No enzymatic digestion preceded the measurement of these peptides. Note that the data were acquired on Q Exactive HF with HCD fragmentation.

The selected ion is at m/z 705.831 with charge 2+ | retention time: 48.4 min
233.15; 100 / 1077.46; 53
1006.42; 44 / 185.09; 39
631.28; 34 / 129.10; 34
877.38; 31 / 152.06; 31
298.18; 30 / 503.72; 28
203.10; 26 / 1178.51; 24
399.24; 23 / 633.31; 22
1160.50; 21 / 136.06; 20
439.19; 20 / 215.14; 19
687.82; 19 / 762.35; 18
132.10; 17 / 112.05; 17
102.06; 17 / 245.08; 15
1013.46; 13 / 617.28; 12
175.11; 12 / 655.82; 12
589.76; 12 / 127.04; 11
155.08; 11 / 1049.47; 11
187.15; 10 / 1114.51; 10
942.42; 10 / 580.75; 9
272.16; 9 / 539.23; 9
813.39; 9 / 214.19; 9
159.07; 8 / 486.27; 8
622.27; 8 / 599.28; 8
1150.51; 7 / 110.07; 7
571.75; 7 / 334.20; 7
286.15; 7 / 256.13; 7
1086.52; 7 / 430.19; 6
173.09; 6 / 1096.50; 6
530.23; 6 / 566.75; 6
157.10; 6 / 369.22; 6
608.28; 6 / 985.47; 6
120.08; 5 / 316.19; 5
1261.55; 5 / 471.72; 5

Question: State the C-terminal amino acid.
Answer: L/I (leucine or isoleucine).

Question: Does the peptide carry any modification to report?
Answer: Yes. Reportable: oxidation on M5.

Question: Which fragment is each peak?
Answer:
132.10 y1
233.15 y2
334.20 y3
286.15 b2
399.24 b3
486.27 b4
633.31 b5
762.35 b6
877.38 b7
439.19 b7++
1006.42 b8
503.72 b8++
1077.46 b9
539.23 b9++
1178.51 b10
589.76 b10++
215.14 y2-H2O
316.19 y3-H2O
813.39 b7-CH4SO
430.19 b7-H2O++
942.42 b8-CH4SO
1013.46 b9-CH4SO
530.23 b9-H2O++
1114.51 b10-CH4SO
1160.50 b10-H2O
580.75 b10-H2O++
1261.55 b11-H2O
1049.47 a9
1150.51 a10
155.08 internal-AT-H2O
173.09 internal-AT
175.11 internal-TT-CO
185.09 internal-TT-H2O
203.10 internal-TT
245.08 internal-ED
102.06 immonium E

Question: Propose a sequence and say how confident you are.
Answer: REISM(+15.99)EDEATTL
Assignment confidence: 99%

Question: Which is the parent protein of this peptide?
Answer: Ras GTPase-activating protein 1 (RASA1, P20936), residues 776 to 787.